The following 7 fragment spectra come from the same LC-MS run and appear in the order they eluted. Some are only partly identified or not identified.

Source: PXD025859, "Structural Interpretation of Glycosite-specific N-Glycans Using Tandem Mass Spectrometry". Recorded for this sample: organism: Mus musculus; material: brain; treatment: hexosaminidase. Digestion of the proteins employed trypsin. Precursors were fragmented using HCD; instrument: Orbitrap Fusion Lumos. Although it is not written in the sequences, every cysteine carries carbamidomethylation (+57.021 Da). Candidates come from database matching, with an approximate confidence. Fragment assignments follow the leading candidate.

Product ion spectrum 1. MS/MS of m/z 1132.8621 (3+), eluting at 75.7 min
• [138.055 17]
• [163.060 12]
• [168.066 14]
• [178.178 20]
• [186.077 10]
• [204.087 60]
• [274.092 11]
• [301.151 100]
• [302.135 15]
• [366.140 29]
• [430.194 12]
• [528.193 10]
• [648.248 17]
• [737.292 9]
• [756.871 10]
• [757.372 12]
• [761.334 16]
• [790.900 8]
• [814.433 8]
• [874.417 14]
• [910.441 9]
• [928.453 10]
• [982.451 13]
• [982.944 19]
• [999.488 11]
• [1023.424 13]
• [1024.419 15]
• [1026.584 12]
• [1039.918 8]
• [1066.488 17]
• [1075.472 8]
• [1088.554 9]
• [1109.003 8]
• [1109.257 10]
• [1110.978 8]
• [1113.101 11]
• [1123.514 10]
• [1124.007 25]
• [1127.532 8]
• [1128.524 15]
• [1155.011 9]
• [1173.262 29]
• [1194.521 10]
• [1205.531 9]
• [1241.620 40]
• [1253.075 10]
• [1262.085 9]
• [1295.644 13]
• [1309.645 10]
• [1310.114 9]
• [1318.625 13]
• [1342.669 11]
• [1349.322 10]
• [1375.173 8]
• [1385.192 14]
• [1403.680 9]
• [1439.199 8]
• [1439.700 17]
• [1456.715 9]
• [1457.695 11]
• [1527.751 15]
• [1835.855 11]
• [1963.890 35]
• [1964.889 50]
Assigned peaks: 648.248 y(6); 761.334 y(7) +L; 874.417 y(8) +L; 1088.554 y(10) +TL; 1066.488 b(9); 1194.521 b(10) +Q; 1964.889 b(16); 982.944 b(16)++; 1155.011 b(20)++; 1205.531 b(21)++ +T; 1262.085 b(22)++ +L; 1318.625 b(23)++ +L; 1375.173 b(24)++ +L; 1439.199 b(25)++ +Q; 1075.472 b(18)-NH3++; 1110.978 b(19)-NH3++; 1253.075 b(22)-H2O++; 1310.114 b(23)-NH3++; 1439.700 b(25)++ M+1
Shortlist:
#1 AACEQLHQQQQQQQEETTAATLLLQGEEEG	90%
Matched intensity: 26%
Species: Mus musculus
Specificity: one end was not made by the enzyme

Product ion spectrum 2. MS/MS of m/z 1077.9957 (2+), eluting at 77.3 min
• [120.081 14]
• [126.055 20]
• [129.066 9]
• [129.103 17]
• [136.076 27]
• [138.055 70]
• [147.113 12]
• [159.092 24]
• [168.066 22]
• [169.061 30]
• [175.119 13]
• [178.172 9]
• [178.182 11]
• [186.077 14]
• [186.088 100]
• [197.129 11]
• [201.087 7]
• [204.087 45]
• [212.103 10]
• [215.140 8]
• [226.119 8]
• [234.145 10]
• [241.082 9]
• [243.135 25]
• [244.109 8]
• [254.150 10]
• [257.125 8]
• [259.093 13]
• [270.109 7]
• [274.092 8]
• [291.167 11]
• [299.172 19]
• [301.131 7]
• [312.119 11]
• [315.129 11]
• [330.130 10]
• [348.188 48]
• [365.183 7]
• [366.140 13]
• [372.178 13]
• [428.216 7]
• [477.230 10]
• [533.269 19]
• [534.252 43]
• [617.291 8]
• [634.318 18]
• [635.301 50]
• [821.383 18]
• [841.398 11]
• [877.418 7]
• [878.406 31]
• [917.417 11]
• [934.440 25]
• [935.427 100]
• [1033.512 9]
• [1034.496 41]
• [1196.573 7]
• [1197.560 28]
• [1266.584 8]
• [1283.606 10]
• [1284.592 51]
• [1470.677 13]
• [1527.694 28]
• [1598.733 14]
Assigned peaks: 147.113 y(1) +K; 234.145 y(2) +S; 291.167 y(3) +G; 348.188 y(4) +G; 477.230 y(5) +Q(+0.98); 534.252 y(6) +G; 635.301 y(7) +T; 821.383 y(8) +W; 878.406 y(9) +G; 935.427 y(10) +G; 1034.496 y(11) +V; 1197.560 y(12) +Y; 1284.592 y(13) +S; 1470.677 y(14) +W; 1527.694 y(15) +G; 1598.733 y(16) +A; 186.088 b(2) +GQ; 299.172 b(3) +I; 428.216 b(4) +E; 129.103 y(1)-H2O; 617.291 y(7)-H2O; 917.417 y(10)-H2O; 1266.584 y(13)-H2O; 169.061 b(2)-NH3; 129.066 internal AG; 201.087 internal EA; 215.140 internal IE-CO; 241.082 internal EE-H2O; 243.135 internal IE; 244.109 internal GW; 259.093 internal EE; 301.131 internal GGW; 312.119 internal EEA-H2O; 330.130 internal EEA; 372.178 internal IEE; 136.076 immonium Y; 159.092 immonium W
Shortlist:
#1 GQIEEAGWSYVGGWTGQ(+0.98)GGSK	99%
Matched intensity: 68%

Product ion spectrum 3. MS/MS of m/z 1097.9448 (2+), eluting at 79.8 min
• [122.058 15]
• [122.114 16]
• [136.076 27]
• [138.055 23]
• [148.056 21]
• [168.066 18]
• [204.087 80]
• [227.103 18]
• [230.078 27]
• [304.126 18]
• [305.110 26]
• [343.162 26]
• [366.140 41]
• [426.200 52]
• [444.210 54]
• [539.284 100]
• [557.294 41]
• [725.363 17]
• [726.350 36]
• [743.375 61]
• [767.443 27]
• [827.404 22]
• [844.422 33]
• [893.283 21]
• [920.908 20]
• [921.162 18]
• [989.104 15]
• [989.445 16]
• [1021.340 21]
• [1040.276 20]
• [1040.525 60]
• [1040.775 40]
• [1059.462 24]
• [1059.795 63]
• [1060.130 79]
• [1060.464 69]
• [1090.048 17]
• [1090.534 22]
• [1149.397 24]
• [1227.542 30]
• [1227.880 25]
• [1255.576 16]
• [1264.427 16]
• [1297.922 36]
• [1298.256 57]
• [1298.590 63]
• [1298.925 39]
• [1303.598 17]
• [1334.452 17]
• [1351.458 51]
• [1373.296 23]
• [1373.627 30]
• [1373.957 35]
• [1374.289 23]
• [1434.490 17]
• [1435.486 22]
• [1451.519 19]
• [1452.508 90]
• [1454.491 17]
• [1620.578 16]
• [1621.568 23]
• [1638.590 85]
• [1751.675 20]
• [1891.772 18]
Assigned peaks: 305.110 y(3) +GNN(+0.98); 893.283 y(9); 1021.340 y(10) +Q; 1149.397 y(11) +Q; 1264.427 y(12) +D; 1351.458 y(13) +S; 1452.508 y(14) +T; 1638.590 y(15) +W; 1751.675 y(16) +L; 230.078 b(2) +DN; 343.162 b(3) +L; 444.210 b(4) +T; 557.294 b(5) +L; 743.375 b(6) +W; 844.422 b(7) +T; 1434.490 y(14)-H2O; 1435.486 y(14)-NH3; 1620.578 y(15)-H2O; 1621.568 y(15)-NH3; 426.200 b(4)-H2O; 539.284 b(5)-H2O; 725.363 b(6)-H2O; 726.350 b(6)-NH3; 827.404 b(7)-NH3
Shortlist:
#1 DNLTLWTSDQQDDDGGEGNN(+0.98)	75%
#2 DNLTLWTSDQQDDDGGEGN(+0.98)N	20%
These differ only in where the modification sits.

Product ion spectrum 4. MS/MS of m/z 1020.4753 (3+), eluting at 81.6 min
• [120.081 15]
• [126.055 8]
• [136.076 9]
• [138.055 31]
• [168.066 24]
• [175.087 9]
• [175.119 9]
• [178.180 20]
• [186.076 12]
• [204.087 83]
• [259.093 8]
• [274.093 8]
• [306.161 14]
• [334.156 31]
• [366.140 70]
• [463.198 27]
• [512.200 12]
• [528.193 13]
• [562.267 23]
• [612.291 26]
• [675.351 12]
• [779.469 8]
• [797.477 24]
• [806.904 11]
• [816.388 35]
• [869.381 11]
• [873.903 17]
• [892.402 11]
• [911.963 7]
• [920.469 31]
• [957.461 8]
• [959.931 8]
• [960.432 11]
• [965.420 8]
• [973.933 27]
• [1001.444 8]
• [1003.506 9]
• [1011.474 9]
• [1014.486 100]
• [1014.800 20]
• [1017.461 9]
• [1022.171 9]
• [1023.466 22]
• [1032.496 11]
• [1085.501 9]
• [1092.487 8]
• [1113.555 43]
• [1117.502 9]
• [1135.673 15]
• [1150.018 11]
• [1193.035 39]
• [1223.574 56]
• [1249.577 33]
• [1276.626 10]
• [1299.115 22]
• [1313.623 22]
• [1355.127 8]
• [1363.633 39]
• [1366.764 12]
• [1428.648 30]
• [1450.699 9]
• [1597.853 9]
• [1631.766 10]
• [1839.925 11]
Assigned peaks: 175.119 y(1) +R; 957.461 y(8); 1014.486 y(9) +G; 1113.555 y(10) +V; 1276.626 y(11) +Y; 1631.766 y(15); 816.388 y(15)++; 873.903 y(16)++ +D; 1193.035 y(22)++; 1249.577 y(23)++ +I; 1299.115 y(24)++ +V; 1363.633 y(25)++ +E; 334.156 b(2) +FW; 463.198 b(3) +E; 562.267 b(4) +V; 675.351 b(5) +I; 1313.623 b(11); 1428.648 b(12) +D; 892.402 b(16)++; 973.933 b(17)++ +Y; 1023.466 b(18)++ +V; 1355.127 y(25)-NH3++; 965.420 b(17)-NH3++; 306.161 a(2); 1014.800 precursor-NH3+++; 120.081 immonium F; 136.076 immonium Y
Shortlist:
#1 FWEVISDEHGIDPSGNYVGD(-18.01)SDLQLER	15%
#2 FWEVISDEHGIDPSGNYVGDSD(-18.01)LQLER	15%
These differ only in where the modification sits.

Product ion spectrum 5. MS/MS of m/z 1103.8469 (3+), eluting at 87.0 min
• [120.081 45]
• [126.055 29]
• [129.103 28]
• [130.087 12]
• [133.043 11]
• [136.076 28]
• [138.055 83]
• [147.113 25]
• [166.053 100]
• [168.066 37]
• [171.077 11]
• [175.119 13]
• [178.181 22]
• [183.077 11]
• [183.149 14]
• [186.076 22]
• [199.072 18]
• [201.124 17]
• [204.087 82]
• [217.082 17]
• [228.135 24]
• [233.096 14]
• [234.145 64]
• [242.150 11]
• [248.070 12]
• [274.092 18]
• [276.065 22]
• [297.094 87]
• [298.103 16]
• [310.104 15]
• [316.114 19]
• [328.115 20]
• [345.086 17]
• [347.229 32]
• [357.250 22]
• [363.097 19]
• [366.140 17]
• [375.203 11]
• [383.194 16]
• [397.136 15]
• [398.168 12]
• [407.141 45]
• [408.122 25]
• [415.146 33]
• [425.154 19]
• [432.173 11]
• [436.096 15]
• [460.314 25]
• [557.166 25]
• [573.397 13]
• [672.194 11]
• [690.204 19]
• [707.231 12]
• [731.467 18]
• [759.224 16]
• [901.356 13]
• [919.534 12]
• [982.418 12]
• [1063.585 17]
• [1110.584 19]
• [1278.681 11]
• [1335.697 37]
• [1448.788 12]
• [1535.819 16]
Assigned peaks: 147.113 y(1) +K; 234.145 y(2) +S; 347.229 y(3) +I; 460.314 y(4) +L; 573.397 y(5) +L; 731.467 y(7) +GT; 919.534 y(9) +GM; 1063.585 y(11) +GS; 1278.681 y(14) +GGT; 1335.697 y(15) +G; 1448.788 y(16) +L; 1535.819 y(17) +S; 217.082 b(2) +ES; 328.115 b(3) +E(-18.01); 415.146 b(4) +S; 690.204 b(6) +CD; 129.103 y(1)-H2O; 130.087 y(1)-NH3; 199.072 b(2)-H2O; 310.104 b(3)-H2O; 397.136 b(4)-H2O; 557.166 b(5)-H2O; 672.194 b(6)-H2O; 228.135 internal LGG; 345.086 internal SCD-H2O; 363.097 internal SCD; 436.096 internal CDC; 120.081 immonium F; 133.043 immonium C(cam)
Shortlist:
#1 ESE(-18.01)SCDCLQGFQLTHSLGGGTGSGMGTLLISK	65%
#2 ES(-18.01)ESCDCLQGFQLTHSLGGGTGSGMGTLLISK	10%
#3 E(-18.01)SESCDCLQGFQLTHSLGGGTGSGMGTLLISK	10%
#4 ESES(-18.01)CDCLQGFQLTHSLGGGTGSGMGTLLISK	5%
These differ only in where the modification sits.

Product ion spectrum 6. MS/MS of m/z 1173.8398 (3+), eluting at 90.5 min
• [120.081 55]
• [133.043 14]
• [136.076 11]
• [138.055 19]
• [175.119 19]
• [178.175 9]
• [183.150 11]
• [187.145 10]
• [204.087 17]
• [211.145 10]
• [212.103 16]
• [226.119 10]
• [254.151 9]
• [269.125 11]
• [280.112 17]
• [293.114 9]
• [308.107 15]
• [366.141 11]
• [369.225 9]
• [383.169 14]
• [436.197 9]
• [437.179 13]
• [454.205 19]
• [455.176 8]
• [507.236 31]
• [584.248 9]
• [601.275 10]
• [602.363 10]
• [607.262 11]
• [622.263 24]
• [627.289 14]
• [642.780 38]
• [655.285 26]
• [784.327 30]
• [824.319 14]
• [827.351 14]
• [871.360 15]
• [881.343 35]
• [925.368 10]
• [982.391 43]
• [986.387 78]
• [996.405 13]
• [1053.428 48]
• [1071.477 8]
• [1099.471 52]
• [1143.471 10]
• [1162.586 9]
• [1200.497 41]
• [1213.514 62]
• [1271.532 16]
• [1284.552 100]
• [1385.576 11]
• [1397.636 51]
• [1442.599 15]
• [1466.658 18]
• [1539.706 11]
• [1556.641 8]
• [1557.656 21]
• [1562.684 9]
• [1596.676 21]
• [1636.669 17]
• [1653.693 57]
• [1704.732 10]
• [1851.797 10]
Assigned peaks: 175.119 y(1) +R; 436.197 y(3) +TC; 507.236 y(4) +A; 622.263 y(5) +D; 824.319 y(7) +SD; 881.343 y(8) +G; 982.391 y(9) +T; 1053.428 y(10) +A; 1200.497 y(11) +F; 1271.532 y(12) +A; 1653.693 b(15)-NH3; 827.351 b(15)-NH3++; 269.125 internal PNG; 120.081 immonium F; 133.043 immonium C(cam); 136.076 immonium Y
Shortlist:
#1 QS(+79.97)FTGHVSDINAVSFFPNGYAFATGSDDATCR	45%
#2 QSFT(+79.97)GHVSDINAVSFFPNGYAFATGSDDATCR	20%
#3 QSFTGHVS(+79.97)DINAVSFFPNGYAFATGSDDATCR	10%
These differ only in where the modification sits.

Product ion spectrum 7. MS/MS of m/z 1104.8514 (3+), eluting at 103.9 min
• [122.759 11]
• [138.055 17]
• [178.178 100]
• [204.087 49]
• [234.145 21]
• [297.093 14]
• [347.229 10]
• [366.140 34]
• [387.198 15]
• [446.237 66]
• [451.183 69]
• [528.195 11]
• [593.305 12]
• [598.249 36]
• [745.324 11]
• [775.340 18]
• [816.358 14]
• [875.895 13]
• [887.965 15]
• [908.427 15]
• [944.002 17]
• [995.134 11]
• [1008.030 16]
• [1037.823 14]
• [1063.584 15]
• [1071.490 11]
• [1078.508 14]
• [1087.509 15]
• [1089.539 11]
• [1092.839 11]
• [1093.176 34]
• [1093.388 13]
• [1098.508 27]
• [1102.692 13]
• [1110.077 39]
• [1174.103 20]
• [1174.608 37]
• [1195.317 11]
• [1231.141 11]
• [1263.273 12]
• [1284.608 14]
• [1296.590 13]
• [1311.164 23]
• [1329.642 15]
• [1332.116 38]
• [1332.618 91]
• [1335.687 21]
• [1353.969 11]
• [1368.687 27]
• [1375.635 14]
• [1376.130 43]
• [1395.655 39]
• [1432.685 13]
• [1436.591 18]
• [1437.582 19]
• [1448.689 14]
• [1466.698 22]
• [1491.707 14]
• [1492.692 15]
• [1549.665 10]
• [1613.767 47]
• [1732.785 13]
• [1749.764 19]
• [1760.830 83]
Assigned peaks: 234.145 y(2) +SK; 347.229 y(3) +I; 1063.584 y(11); 1335.687 y(15); 944.002 y(20)++; 1008.030 y(21)++ +Q; 1110.077 y(23)++ +GF; 1174.608 y(24)++ +Q(+0.98); 1231.141 y(25)++ +L; 1311.164 y(26)++ +C; 1368.687 y(27)++ +D; 1448.689 y(28)++ +C; 995.134 y(29)+++ +S
Shortlist:
#1 EAESCDCLQ(+0.98)GFQLTHSLGGGTGSGMGTLLISK	40%
#2 EAESCDCLQ(+0.98)GFQLTHSLGGGTGSGMGTLLLSK	40%
Leucine and isoleucine cannot be told apart here.